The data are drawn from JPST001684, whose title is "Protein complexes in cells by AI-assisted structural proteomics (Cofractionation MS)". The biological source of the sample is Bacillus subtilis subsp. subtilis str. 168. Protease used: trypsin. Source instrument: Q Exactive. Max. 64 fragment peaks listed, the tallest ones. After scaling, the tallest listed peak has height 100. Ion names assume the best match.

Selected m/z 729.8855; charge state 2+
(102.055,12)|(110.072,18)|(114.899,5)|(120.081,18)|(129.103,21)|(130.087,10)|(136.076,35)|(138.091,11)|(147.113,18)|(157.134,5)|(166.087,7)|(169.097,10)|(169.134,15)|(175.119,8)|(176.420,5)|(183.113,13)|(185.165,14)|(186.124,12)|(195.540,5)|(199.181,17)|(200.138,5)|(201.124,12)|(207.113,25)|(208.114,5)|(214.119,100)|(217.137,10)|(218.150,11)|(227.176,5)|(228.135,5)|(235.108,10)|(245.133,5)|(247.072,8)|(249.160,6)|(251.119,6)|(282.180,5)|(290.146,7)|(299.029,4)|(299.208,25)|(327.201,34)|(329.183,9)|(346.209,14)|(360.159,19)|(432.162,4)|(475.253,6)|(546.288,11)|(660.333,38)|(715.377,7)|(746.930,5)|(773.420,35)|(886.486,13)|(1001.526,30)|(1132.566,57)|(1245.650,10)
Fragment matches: none made
Interpretation: not identified
Neutral mass: 1457.756 Da